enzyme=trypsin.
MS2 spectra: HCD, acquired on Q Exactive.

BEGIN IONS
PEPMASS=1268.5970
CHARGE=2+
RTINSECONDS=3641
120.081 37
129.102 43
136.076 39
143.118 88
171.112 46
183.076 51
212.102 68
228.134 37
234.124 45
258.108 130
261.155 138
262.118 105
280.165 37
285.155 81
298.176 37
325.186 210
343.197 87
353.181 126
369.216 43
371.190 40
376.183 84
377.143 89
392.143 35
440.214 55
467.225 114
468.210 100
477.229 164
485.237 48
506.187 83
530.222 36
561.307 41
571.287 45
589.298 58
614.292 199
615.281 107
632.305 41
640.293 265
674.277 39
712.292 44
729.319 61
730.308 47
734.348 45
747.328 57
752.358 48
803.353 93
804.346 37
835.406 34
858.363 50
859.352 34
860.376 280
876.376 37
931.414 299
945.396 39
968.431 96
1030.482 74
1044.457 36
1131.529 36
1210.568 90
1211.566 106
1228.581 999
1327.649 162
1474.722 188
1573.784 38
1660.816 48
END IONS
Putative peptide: EAGINFDESVFVPTVAGYYTDNK (99%)
Modified residues: none
Elemental formula: C115H166N26O39
Share of listed intensity explained: 86%
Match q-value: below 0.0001
Measured neutral mass: 2535.179 Da
Order not fixed by the main ion series: E1-G3, N22-K23
Assignments: 261.155 is y2, 376.183 is y3, 477.229 is y4, 640.293 is y5, 803.353 is y6, 860.376 is y7, 931.414 is y8, 1030.482 is y9, 1131.529 is y10, 1228.581 is y11, 1327.649 is y12, 1474.722 is y13, 1573.784 is y14, 1660.816 is y15, 258.108 is b3, 371.190 is b4, 485.237 is b5, 632.305 is b6, 747.328 is b7, 876.376 is b8, 129.102 is y1-18, 1210.568 is y11-18, 1211.566 is y11-17, 183.076 is b2-18, 353.181 is b4-18, 467.225 is b5-18, 468.210 is b5-17, 614.292 is b6-18, 615.281 is b6-17, 729.319 is b7-18, 730.308 is b7-17, 858.363 is b8-18, 859.352 is b8-17, 945.396 is b9-18, 1044.457 is b10-18, 343.197 is a4, 143.118 is int(GI-28), 171.112 is int(GI), 228.134 is int(IN), 234.124 is int(NF-28), 262.118 is int(NF), 280.165 is int(VPT-18), 285.155 is int(GIN), 298.176 is int(VPT), 377.143 is int(NFD), 392.143 is int(FDE), 506.187 is int(NFDE), 589.298 is int(PTVAGY), 120.081 is immonium F, 136.076 is immonium Y